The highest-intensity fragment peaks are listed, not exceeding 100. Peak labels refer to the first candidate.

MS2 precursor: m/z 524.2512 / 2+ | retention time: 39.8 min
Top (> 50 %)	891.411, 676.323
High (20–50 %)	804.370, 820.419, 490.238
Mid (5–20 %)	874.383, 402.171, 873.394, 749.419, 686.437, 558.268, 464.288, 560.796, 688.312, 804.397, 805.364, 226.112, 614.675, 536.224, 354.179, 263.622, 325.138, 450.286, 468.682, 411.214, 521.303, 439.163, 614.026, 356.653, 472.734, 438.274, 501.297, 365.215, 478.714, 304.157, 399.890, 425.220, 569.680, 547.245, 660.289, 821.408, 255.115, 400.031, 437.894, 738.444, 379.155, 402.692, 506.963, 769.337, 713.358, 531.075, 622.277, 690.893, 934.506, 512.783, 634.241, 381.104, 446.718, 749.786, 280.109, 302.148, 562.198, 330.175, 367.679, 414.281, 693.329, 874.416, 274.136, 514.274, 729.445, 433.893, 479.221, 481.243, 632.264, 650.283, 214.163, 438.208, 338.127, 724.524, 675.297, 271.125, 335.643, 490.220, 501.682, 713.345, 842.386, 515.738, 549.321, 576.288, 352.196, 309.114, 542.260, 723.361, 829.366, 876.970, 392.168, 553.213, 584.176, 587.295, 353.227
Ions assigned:
304.157 → y2 +ER
490.238 → y3 +W
676.323 → y4 +W
804.370 → y5 +Q
402.692 → y5²⁺
891.411 → y6 +S
558.268 → b4
873.394 → b6 +WE
874.383 → y6-NH3
354.179 → b3-H2O
515.738 → precursor-NH3²⁺
Possible peptides: {"[Carbamidomethyl]-VSQWWER": "strong"}
Monoisotopic mass: 1046.4934 Da
Matched intensity: 32%
Bond coverage: 6 of 6
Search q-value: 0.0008
Source protein: Very-long-chain (3R)-3-hydroxyacyl-CoA dehydratase 3 (HACD3, Q9P035)
Residues: 86-92
Organism: Homo sapiens
Measured neutral mass: 1046.488 Da

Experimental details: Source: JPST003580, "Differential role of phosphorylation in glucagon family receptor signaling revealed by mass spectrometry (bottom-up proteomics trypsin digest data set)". The material is from Homo sapiens. The sample: strain: FreeStyle 293-F; material: cells; treatment: vehicle (DMSO); time: 10 min. The peptides come from proteins digested with trypsin.